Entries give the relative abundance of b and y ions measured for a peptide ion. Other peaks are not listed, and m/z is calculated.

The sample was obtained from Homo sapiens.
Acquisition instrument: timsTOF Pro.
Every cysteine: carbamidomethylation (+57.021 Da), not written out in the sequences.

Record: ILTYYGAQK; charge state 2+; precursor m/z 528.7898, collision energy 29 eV
275.171 = 39 y2+
328.223 = 32 b3+
346.208 = 32 y3+
403.230 = 31 y4+
566.293 = 100 y5+
654.350 = 33 b5+
729.357 = 12 y6+
830.404 = 82 y7+
943.488 = 17 y8+

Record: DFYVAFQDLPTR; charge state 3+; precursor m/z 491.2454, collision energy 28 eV
373.219 = 93 y3+
426.166 = 74 b3+
486.303 = 53 y4+
525.234 = 49 b4+
596.271 = 47 b5+
601.330 = 43 y5+
729.389 = 100 y6+
743.340 = 26 b6+
871.398 = 13 b7+
876.457 = 36 y7+

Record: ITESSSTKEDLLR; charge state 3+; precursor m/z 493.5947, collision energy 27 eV
215.139 = 32 b2+
288.203 = 62 y2+
344.182 = 43 b3+
387.229 = 64 y6++
401.287 = 62 y3+
437.753 = 55 y7++
481.269 = 100 y8++
516.314 = 37 y4+
524.785 = 48 y9++
568.301 = 53 y10++
596.291 = 5 b11++
632.823 = 81 y11++
645.357 = 40 y5+
652.833 = 29 b12++
683.346 = 57 y12++
706.325 = 32 b7+
773.452 = 39 y6+
874.499 = 31 y7+
961.531 = 29 y8+
1048.563 = 10 y9+
1135.595 = 52 y10+

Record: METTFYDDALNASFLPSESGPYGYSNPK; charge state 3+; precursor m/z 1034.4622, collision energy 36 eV
244.166 = 47 y2+
261.090 = 32 b2+
333.166 = 17 y6++
358.208 = 32 y3+
445.241 = 33 y4+
463.186 = 27 b4+
463.224 = 100 y8++
535.251 = 4 y10++
608.304 = 34 y5+
610.254 = 43 b5+
665.325 = 39 y6+
691.815 = 79 y13++
748.357 = 77 y14++
773.317 = 32 b6+
821.891 = 36 y15++
865.407 = 31 y16++
888.344 = 35 b7+
900.926 = 33 y17++
925.441 = 30 y8+
957.947 = 34 y18++
982.463 = 36 y9+
1003.371 = 47 b8+
1014.489 = 22 y19++
1069.495 = 37 y10+
1074.408 = 34 b9+
1187.493 = 34 b10+
1372.573 = 20 b12+
1382.622 = 49 y13+
1421.148 = 16 y26++
1459.605 = 43 b13+
1495.706 = 28 y14+